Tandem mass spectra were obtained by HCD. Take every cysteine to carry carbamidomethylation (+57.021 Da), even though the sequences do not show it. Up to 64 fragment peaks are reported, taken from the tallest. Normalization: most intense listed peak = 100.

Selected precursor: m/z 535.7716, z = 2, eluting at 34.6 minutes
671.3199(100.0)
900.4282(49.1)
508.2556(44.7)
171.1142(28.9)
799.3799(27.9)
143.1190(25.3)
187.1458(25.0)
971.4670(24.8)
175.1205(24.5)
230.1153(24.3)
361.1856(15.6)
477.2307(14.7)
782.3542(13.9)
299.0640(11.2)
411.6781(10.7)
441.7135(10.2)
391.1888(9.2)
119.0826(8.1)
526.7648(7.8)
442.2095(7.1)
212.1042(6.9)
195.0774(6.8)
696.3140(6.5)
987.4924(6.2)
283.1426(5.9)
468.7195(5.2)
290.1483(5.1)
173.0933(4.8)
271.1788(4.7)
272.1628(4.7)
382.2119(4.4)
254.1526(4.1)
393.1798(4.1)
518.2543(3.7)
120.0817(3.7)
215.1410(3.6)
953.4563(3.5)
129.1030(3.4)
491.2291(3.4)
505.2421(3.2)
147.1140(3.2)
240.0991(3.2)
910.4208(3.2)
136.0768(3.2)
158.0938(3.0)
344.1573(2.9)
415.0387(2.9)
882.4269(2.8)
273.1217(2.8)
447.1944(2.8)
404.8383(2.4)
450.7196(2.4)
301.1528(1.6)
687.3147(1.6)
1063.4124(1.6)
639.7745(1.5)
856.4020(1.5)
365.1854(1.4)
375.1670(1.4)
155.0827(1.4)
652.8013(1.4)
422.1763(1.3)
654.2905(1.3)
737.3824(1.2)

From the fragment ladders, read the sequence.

The precursor has m/z 535.7716 and charge 2+, which gives a neutral mass of 1069.529 Da.

y series, reading in from the C-terminus, initial value water plus a proton (19.018):
y1 175.1205: +156.1027 = R
y2 290.1483: +115.0278 = D
y3 361.1856: +71.0373 = A
y4 508.2556: +147.0700 = F
y5 671.3199: +163.0643 = Y
y6 799.3799: +128.0600 = Q
y7 900.4282: +101.0483 = T
y8 971.4670: +71.0388 = A
What remains between the final y ion and the whole peptide (MH+)? 99.07 = V

b series, reading in from the N-terminus, initial value a proton (1.007):
b2 171.1142: +170.1069 = perhaps A + V, or G + L/I (order unknown)
b3 272.1628: +101.0486 = T

Assigned peptide VATQYFADR, theoretical mass 1069.519 Da.

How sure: very strong, 99%
Fragment annotation:
175.1205  y1
290.1483  y2
361.1856  y3
508.2556  y4
671.3199  y5
799.3799  y6
900.4282  y7
450.7196  y7++
971.4670  y8
171.1142  b2
272.1628  b3
158.0938  y1-NH3
273.1217  y2-NH3
344.1573  y3-NH3
491.2291  y4-NH3
654.2905  y5-NH3
782.3542  y6-NH3
391.1888  y6-H2O++
441.7135  y7-H2O++
442.2095  y7-NH3++
953.4563  y8-H2O
477.2307  y8-H2O++
254.1526  b3-H2O
382.2119  b4-H2O
143.1190  a2
526.7648  precursor-H2O++
155.0827  internal AT-H2O
173.0933  internal AT
212.1042  internal TQ-H2O
230.1153  internal TQ
283.1426  internal ATQ-H2O
301.1528  internal ATQ
375.1670  internal TQY-H2O
393.1798  internal TQY
120.0817  F immonium
136.0768  Y immonium